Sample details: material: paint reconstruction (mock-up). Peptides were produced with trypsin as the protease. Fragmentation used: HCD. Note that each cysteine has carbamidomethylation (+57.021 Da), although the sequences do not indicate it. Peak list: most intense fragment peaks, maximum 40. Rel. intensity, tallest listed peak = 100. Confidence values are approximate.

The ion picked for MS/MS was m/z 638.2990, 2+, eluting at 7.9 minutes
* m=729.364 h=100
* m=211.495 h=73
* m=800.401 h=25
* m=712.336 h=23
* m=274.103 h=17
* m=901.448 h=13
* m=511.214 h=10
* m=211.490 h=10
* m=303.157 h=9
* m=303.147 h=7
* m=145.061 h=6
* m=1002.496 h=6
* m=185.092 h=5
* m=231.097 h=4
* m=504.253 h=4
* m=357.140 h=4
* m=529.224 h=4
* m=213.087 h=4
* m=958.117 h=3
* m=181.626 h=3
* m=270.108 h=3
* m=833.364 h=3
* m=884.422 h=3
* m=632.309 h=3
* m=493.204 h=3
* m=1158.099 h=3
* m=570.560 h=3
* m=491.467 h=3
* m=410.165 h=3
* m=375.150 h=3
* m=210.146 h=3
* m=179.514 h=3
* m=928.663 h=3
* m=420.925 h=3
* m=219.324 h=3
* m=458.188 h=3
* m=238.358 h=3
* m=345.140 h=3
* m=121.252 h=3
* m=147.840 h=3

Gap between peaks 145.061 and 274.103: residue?
The match is glutamate (E): gap 129.042, residue mass 129.043.

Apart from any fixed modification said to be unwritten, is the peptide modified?
No reportable modification.

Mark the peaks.
y4 (504.253) | y5 +Q (632.309) | y6 +P (729.364) | y7 +A (800.401) | y8 +T (901.448) | y9 +T (1002.496) | b2 +SG (145.061) | b3 +E (274.103) | b4 +T (375.150) | y6-NH3 (712.336) | y8-NH3 (884.422) | b4-H2O (357.140) | b5-H2O (458.188) | b6-H2O (529.224) | int ET-H2O (213.087) | int ET (231.097)

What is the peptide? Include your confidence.
#1 SGETTAPQRQSN, probability 0.99

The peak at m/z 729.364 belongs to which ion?
m/z 729.364 is assigned as y6, that is, the last 6 residues (PQRQSN), charge 1+.

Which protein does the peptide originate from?
Ig lambda chain C region (P20763, Gallus gallus), residues 50 to 61 (other genes whose proteins hold it: 1).

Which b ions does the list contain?
b2, b3 and b4.

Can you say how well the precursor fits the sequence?
The theoretical value, m/z 638.2998, yields a relative error of -1.3 ppm.